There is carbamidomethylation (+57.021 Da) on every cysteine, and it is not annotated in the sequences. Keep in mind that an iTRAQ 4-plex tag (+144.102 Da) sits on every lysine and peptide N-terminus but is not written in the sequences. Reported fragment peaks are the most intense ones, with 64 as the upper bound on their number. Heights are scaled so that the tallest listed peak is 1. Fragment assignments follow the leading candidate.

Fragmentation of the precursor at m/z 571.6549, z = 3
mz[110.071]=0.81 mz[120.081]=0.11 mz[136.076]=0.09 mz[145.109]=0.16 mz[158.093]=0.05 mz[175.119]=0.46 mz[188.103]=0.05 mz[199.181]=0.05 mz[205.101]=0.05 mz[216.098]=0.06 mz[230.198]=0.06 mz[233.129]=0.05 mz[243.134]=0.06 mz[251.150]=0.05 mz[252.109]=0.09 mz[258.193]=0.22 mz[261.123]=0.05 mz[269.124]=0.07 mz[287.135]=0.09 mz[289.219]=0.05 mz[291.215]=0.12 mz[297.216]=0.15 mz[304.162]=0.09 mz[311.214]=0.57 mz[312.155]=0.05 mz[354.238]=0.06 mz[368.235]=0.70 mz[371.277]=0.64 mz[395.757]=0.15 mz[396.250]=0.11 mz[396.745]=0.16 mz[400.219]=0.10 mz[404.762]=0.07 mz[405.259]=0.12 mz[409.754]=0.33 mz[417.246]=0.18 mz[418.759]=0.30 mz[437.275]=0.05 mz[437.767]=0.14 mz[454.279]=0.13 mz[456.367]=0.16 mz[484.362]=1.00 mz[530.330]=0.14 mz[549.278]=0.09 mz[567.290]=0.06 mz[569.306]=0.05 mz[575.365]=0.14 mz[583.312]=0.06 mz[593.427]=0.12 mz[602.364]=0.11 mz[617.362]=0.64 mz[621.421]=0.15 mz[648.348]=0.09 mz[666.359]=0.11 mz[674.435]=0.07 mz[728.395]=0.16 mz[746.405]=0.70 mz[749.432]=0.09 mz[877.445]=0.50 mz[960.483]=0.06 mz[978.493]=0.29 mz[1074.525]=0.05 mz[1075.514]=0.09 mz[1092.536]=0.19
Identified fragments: 175.119 (y1+); 304.162 (y2+); 417.246 (y3+); 530.330 (y4+); 617.362 (y5+); 746.405 (y6+); 877.445 (y7+); 978.493 (y8+); 1092.536 (y9+); 258.193 (b1+); 371.277 (b2+); 484.362 (b3+); 621.421 (b4+); 311.214 (b4++); 368.235 (b5++); 418.759 (b6++); 158.093 (y1-NH3+); 287.135 (y2-NH3+); 400.219 (y3-NH3+); 960.483 (y8-H2O+); 1074.525 (y9-H2O+); 1075.514 (y9-NH3+); 409.754 (b6-H2O++); 583.312 (b9-H2O++); 230.198 (a1+); 456.367 (a3+); 593.427 (a4+); 188.103 (int NT-CO); 216.098 (int NT); 243.134 (int LE); 251.150 (int LH); 252.109 (int HN); 110.071 (imm. H); 145.109 (tag ion)
Sequences that fit:
1. IILHNTMESLLER, 99%
Modifications: only the fixed ones
Elemental formula: C72[13C]3H129N20[15N]O22S
Calculated mass: 1711.9413 Da
Bond coverage: 12 of 12
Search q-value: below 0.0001
Protein: Synaptobrevin homolog YKT6 (Ykt6, Q9CQW1)
Species: Mus musculus
Observed mass: 1711.943 Da
Residues the ladder does not order: none

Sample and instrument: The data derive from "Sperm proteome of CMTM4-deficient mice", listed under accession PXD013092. The sample comes from Mus musculus. Sample conditions: material: sperm; itraq mix: Cmtm4 knockout and wild type. Protease used: trypsin. Instrument for these spectra: Q Exactive.